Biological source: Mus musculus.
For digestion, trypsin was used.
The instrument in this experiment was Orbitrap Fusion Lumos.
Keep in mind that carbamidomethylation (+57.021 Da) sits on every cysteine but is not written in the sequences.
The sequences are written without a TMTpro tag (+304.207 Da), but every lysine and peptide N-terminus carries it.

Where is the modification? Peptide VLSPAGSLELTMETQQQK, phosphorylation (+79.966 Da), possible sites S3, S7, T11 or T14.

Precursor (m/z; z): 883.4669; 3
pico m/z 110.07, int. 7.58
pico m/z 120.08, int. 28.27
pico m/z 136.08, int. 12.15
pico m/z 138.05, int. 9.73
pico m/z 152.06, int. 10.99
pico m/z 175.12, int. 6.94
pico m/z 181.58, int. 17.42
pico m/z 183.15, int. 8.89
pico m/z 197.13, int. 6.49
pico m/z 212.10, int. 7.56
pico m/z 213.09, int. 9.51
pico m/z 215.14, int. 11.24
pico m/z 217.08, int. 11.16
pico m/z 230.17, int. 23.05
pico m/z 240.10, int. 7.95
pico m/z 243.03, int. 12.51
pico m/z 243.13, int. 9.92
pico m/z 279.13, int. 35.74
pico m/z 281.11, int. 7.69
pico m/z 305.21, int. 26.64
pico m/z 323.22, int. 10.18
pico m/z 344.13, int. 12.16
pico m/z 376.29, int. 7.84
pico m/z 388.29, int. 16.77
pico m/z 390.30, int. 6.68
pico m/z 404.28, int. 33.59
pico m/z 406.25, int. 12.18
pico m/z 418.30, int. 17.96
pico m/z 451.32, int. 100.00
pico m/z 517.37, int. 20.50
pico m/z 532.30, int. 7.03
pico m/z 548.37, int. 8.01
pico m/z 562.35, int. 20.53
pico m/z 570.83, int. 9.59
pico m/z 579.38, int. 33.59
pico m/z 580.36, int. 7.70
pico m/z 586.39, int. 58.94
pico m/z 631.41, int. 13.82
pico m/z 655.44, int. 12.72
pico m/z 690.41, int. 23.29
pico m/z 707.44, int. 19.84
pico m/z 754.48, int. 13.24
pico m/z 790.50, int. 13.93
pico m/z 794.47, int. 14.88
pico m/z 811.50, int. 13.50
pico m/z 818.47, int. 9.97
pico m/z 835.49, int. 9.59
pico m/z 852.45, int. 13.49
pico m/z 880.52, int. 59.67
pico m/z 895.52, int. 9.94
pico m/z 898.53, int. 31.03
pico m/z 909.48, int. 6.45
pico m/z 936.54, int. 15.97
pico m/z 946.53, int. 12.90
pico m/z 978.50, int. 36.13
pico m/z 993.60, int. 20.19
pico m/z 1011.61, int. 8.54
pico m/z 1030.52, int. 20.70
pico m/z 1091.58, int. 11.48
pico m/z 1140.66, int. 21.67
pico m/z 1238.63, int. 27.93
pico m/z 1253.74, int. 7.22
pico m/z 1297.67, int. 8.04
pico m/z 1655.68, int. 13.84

The assignment to S3 agrees with b5 at 852.45 and b6 at 909.48, while the assignment to S7 does not. There is a fit between b5 at 852.45, b9 at 1238.63 and y8 at 1297.67 and S3, and none between b5 at 852.45, b9 at 1238.63 and y8 at 1297.67 and T11. The fragment evidence, b5 at 852.45, y5 at 936.54 and b9 at 1238.63, agrees with S3 but not with T14. S3 bears the modification, and the peptide is VLS[Phospho]PAGSLELTMETQQQK.

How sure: 99%
Assignments: y1 +K = 451.32, y2 +Q = 579.38, y3 +Q = 707.44, y4 +Q = 835.49, y5 +T = 936.54, y8 +TME = 1297.67, b1 +V = 404.28, b2 +L = 517.37, b5 +S[Phospho]PA = 852.45, b6 +G = 909.48, b9 +SLE = 1238.63, y2-NH3 = 562.35, y3-NH3 = 690.41, y4-NH3 = 818.47, b3-H3PO4 = 586.39, b5-H3PO4 = 754.48, b6-H3PO4 = 811.50, b7-H3PO4 = 898.53, b7-H2O = 978.50, b8-H3PO4 = 1011.61, b8-H2O = 1091.58, b9-H3PO4 = 1140.66, b10-H3PO4 = 1253.74, a1 = 376.29, internal LT-H2O = 197.13, internal LT = 215.14, internal LE = 243.13, intact tag = 305.21